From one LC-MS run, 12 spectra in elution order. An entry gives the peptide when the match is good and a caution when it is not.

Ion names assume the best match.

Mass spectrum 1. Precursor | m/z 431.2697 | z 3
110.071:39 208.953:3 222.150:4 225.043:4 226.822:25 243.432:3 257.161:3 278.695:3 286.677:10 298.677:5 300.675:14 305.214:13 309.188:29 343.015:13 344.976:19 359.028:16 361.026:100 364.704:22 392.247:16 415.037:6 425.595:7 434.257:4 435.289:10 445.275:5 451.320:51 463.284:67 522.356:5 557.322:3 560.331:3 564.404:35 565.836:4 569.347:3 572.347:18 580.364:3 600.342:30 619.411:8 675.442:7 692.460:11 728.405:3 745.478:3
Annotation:
whole tag: 305.214
precursor-NH3+++: 425.595
y(1): 451.320
y(2): 564.404
a(5): 572.347
b(5): 600.342
y(3)-NH3: 675.442
y(3): 692.460
b(6): 728.405
First choice: [+42.0106]-MIILSQIK[+304.2071] (confidence 0.25)

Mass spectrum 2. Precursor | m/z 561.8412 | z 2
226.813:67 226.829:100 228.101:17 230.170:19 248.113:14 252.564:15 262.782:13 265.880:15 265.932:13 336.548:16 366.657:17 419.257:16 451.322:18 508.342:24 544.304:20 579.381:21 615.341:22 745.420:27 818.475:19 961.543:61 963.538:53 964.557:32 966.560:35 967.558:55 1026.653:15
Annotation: none
First choice: unidentified

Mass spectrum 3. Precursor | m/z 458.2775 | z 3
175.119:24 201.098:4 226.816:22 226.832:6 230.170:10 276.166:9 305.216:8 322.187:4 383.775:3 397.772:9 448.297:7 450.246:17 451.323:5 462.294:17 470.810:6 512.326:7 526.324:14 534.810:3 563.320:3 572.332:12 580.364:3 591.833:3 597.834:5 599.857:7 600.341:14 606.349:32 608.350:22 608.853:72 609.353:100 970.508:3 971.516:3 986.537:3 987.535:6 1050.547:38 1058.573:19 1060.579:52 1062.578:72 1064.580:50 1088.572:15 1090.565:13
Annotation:
y(1): 175.119
whole tag: 305.216
y(2): 322.187
y(4): 450.246
b(3)++: 462.294
b(5)++: 526.324
b(6)++: 599.857
First choice: [+304.2071]-ADK[+304.2071]GAFR (confidence 0.25)

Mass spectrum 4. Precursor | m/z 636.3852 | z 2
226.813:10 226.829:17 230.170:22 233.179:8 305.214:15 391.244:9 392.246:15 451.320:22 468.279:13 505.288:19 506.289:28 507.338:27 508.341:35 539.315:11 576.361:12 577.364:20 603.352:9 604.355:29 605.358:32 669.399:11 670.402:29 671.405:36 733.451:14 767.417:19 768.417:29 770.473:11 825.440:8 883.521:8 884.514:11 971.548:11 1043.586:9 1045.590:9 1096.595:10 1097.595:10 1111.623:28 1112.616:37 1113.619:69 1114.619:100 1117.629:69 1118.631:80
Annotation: none
First choice: no reliable match

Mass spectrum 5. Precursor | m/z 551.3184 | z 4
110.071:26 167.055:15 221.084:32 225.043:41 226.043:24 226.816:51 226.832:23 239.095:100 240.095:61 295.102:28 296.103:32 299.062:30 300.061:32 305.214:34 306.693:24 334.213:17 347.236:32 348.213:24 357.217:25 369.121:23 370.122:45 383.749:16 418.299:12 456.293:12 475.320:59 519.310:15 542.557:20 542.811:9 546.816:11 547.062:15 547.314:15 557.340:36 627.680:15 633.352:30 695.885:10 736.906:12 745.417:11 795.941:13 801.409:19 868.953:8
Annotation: none
First choice: no confident match

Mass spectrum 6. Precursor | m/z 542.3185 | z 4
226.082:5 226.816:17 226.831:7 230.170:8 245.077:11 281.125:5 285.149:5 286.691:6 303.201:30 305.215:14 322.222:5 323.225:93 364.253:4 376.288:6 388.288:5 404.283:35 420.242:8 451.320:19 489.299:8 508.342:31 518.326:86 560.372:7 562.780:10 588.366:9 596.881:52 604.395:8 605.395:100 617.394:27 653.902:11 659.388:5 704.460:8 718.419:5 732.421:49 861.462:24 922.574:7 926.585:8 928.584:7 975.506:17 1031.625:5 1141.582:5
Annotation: none
First choice: unidentified

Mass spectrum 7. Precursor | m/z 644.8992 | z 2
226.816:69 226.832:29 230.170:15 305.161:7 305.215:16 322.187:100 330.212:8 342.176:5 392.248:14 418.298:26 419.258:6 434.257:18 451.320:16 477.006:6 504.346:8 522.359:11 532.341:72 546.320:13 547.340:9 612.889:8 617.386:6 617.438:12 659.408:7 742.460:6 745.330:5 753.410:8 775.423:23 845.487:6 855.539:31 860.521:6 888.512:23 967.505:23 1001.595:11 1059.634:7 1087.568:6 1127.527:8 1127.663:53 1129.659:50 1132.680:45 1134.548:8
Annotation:
whole tag: 305.215
b(1): 434.257
b(2): 547.340
y(7): 742.460
b(5): 775.423
y(8): 855.539
a(6): 860.521
b(6): 888.512
b(7): 1001.595
First choice: [+304.2071]-ELGGNLLIR (confidence 0.80)

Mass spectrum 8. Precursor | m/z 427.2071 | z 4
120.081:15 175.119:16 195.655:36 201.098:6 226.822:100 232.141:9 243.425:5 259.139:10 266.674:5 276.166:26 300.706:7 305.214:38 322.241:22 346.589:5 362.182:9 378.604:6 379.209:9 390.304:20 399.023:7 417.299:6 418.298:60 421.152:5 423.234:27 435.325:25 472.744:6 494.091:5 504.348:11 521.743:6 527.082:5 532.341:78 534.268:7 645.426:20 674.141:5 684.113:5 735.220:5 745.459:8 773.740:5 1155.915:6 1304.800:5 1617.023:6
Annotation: none
First choice: no reliable match

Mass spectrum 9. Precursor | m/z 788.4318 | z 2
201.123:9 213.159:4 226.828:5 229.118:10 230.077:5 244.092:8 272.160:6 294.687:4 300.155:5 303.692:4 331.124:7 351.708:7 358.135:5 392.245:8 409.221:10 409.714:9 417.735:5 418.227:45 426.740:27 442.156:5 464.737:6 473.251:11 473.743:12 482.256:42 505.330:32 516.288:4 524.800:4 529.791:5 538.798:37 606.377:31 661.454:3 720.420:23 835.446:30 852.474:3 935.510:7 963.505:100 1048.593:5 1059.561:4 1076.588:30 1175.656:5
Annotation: none
First choice: unknown

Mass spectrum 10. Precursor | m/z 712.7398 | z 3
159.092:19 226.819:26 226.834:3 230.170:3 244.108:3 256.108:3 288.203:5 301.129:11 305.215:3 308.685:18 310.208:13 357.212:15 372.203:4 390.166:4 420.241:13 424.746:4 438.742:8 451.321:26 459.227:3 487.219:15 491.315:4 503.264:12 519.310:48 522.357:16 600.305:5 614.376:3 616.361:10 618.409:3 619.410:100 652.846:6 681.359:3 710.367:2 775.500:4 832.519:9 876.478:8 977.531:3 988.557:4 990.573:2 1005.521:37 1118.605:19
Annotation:
whole tag: 305.215
y(1): 451.321
y(4): 832.519
b(8): 1118.605
First choice: [+304.2071]-GLGFVPENADPQRK[+304.2071] (confidence 0.40) / [+304.2071]-SVAANEPQIETLQK[+304.2071] (confidence 0.05)
Another sequence also explains some of the peaks.

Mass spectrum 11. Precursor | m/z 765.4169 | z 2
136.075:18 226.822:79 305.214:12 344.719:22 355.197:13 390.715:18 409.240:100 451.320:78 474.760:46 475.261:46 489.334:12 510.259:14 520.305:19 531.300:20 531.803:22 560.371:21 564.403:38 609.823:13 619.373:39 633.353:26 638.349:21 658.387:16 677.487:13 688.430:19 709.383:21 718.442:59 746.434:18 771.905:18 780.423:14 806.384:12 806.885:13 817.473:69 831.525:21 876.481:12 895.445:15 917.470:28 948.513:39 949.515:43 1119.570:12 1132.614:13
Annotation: none
First choice: no peptide assigned
Several fragments fit a peptide of similar m/z: [+304.2071]-NTVVIMTSNLGSDLIQER [z=3] - b(2) 520.305, b(3) 619.373, y(5) 658.387, b(4) 718.442, b(5) 831.525, y(8) 917.470

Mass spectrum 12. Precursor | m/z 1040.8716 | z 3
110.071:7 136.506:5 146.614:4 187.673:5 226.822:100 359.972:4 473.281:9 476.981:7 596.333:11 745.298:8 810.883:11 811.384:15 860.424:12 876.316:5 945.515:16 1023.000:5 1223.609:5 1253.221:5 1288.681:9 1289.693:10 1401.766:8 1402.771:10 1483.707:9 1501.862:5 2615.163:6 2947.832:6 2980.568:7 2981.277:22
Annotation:
immonium H: 110.071
y(4): 473.281
b(2): 596.333
b(12)++: 810.883
b(12)++ iso1: 811.384
b(13)++: 860.424
y(8): 945.515
b(16)-H2O++: 1023.000
b(9): 1223.609
y(11): 1288.681
y(11) iso1: 1289.693
y(12): 1401.766
y(12) iso1: 1402.771
b(11): 1483.707
First choice: [+304.2071]-QYPGATSVDMEHVIETIPFLDQAVR (confidence 0.90)
PTMs: a TMTpro tag on the N-terminus
Cleavages seen: 8 of 24

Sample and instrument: The sample comes from Bdellovibrio bacteriovorus HD100. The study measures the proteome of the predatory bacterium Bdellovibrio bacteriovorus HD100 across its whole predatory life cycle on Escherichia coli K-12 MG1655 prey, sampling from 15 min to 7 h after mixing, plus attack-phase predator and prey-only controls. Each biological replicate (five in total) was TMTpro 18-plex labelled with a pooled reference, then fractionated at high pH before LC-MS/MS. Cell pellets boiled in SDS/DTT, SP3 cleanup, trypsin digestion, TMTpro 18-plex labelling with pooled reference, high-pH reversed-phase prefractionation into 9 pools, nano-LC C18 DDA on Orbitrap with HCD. Enzyme: trypsin. The peptides were measured on Orbitrap Fusion Lumos.